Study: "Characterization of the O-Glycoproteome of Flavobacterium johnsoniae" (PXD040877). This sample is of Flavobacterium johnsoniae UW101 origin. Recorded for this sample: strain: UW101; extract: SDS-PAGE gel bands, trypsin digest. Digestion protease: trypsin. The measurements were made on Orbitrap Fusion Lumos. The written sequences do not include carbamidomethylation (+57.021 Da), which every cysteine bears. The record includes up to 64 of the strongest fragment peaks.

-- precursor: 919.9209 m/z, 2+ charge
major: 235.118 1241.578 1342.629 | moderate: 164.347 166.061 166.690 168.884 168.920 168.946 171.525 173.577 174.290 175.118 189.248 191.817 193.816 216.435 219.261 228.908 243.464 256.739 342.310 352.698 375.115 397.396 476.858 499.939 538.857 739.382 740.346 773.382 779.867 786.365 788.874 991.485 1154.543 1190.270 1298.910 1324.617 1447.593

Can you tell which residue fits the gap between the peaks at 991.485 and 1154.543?
A gap of 163.058 fits tyrosine (Y), residue mass 163.063.

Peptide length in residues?
Number of residues: 15.

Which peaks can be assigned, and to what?
- y1, 175.12
- y6, 773.38
- y8, 991.49
- y9, 1154.54
- y10, 1241.58
- y11, 1342.63
- y12++, 740.35
- y13++, 788.87
- y11-H2O, 1324.62
- y13-H2O++, 779.87

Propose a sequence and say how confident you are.
FDPHTSYFAPEEKDR - almost certain, 99%

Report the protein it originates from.
Carboxyl-terminal processing peptidase-1 (Fjoh_1430, A5FK03), residues 244 to 258.

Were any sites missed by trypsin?
1, located after K13.

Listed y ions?
y1, y6, y8, y9, y10, y11, y12 and y13.

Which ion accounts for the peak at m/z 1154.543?
m/z 1154.543 corresponds to y9, i.e. the last 9 residues (YFAPEEKDR), charge 1+.